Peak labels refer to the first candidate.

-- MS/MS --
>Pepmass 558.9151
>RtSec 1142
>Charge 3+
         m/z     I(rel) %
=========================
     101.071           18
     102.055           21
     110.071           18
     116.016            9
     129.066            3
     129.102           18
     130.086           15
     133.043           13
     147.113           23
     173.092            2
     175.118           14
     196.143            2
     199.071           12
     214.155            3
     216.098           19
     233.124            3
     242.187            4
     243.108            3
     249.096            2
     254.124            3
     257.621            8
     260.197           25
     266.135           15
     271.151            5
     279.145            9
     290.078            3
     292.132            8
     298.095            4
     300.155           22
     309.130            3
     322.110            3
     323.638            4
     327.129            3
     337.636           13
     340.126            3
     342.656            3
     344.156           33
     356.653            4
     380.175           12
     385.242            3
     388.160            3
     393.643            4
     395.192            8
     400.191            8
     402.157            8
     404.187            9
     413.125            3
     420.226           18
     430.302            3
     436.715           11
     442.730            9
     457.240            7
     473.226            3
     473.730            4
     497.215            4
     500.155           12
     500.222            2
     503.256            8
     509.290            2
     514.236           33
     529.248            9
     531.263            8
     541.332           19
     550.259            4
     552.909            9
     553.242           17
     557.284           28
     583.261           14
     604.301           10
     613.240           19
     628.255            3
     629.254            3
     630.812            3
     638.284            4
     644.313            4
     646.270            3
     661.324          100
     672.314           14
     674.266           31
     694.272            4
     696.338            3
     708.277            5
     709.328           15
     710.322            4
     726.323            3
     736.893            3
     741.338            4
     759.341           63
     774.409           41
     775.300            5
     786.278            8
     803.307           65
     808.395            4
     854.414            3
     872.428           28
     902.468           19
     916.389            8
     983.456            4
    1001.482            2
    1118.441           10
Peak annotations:
147.113 y1 +K
260.197 y2 +I
420.226 y3 +C[Carbamidomethyl]
557.284 y4 +H
279.145 y4(2+)
672.314 y5 +D
759.341 y6 +S
380.175 y6(2+)
872.428 y7 +L
436.715 y7(2+)
1001.482 y8 +E
638.284 y10(2+) +NC[Carbamidomethyl]
271.151 b2 +NR
400.191 b3 +E
514.236 b4 +N
257.621 b4(2+)
674.266 b5 +C[Carbamidomethyl]
337.636 b5(2+)
803.307 b6 +E
402.157 b6(2+)
916.389 b7 +L
1118.441 b9 +SD
628.255 b10(2+) +H
708.277 b11(2+) +C[Carbamidomethyl]
129.102 y1-H2O
130.086 y1-NH3
242.187 y2-H2O
741.338 y6-H2O
854.414 y7-H2O
983.456 y8-H2O
694.272 y11-NH3(2+)
254.124 b2-NH3
497.215 b4-NH3
786.278 b6-NH3
393.643 b6-NH3(2+)
646.270 a5
552.909 precursor-H2O(3+)
553.242 precursor-NH3(3+)
290.078 C[Carbamidomethyl]E internal
298.095 HC[Carbamidomethyl] internal
340.126 SDH internal
413.125 DHC[Carbamidomethyl] internal
500.155 SDHC[Carbamidomethyl] internal
102.055 immonium E
110.071 immonium H
133.043 immonium C(cam)
Candidate: NRENC[Carbamidomethyl]ELSDHC[Carbamidomethyl]IK
Conf.: 99%
Modifications: carbamidomethylation on C5 and carbamidomethylation on C11; Calculated monoisotopic mass: 1673.7250 Da; Backbone bonds with an ion: 11 of 12; Source protein: Nucleolar protein 8 (NOL8, Q76FK4); Taxon: Homo sapiens; Measured neutral mass: 1673.723 Da; Residues whose order the peaks leave open: N1-R2

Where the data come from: Material from Homo sapiens was analysed. Conditions of this sample: extract: whole proteome; method: triplex SILAC (light/medium/heavy), basic reversed-phase fractionation, Q Exactive; silac mix: light lenalidomide 1 uM, medium lenalidomide 10 uM, heavy DMSO; fraction: 08. Enzymatic digestion was performed using trypsin. Note that fragmentation was by HCD.